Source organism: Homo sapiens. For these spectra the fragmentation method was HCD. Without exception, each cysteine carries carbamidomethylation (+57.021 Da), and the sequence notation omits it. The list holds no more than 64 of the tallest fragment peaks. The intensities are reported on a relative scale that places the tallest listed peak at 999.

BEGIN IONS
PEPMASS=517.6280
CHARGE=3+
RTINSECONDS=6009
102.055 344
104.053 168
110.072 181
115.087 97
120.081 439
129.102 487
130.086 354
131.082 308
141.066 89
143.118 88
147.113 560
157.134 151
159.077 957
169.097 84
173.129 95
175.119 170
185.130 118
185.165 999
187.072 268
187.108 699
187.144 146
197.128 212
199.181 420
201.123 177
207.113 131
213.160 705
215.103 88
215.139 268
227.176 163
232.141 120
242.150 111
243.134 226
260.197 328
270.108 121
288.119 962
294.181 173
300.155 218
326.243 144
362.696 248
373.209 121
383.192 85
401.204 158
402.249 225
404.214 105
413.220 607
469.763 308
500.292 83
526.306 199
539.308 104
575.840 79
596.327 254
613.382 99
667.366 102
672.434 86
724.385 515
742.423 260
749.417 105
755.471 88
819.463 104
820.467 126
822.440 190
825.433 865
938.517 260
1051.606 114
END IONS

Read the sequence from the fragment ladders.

Precursor (3+) at m/z 517.6280: neutral mass 1549.862 Da.

Reading the y ions from the C-terminus, with water plus a proton (19.018) as the start:
y1 175.119: +156.101 = R
y2 232.141: +57.022 = G
y4 402.249: +170.108 = a gap that could be A + V, or G + L/I
y5 539.308: +137.059 = H
y6 596.327: +57.019 = G
y7 667.366: +71.039 = A
y8 724.385: +57.019 = G
y9 825.433: +101.048 = T
y10 938.517: +113.084 = L/I
y11 1051.606: +113.089 = L/I
From the last y ion to the intact peptide (MH+): 499.26 = an unread stretch

Series: b; read from: N-terminus; start: a proton (1.007):
b2 159.077: +158.070 = a gap that could be A + S, or G + T
b3 288.119: +129.042 = E
b4 401.204: +113.085 = L/I

Between the cleavages of b 401.204 and y 1051.606, by the precursor mass: 99.07 = V

These singly charged ions give only part of the sequence: <158.070>ELVLLTGAGH<170.108>GR. L is written for L/I.

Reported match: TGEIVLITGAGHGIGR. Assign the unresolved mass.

- TG: calculated 158.069, observed 158.070
- GI: calculated 170.106, observed 170.108
Peptide mass: 1549.858 Da (calculated).

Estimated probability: 99%
Explained peaks: 102.055: imm. E | 110.072: imm. H | 131.082: a2 | 141.066: b2-H2O | 159.077: b2 | 175.119: y1 | 185.165: int. IV-CO | 187.072: int. GE | 187.144: int. IT-CO | 197.128: int. IT-H2O | 199.181: int. LI-CO | 213.160: int. IV | 215.139: int. IT | 227.176: int. LI | 232.141: y2 | 243.134: int. EI | 270.108: b3-H2O | 288.119: b3 | 300.155: int. GEI | 326.243: int. IVL | 362.696: y8^2+ | 373.209: a4 | 383.192: b4-H2O | 401.204: b4 | 402.249: y4 | 404.214: y9-H2O^2+ | 413.220: y9^2+ | 469.763: y10^2+ | 526.306: y11^2+ | 539.308: y5 | 575.840: y12^2+ | 596.327: y6 | 667.366: y7 | 724.385: y8 | 825.433: y9 | 938.517: y10 | 1051.606: y11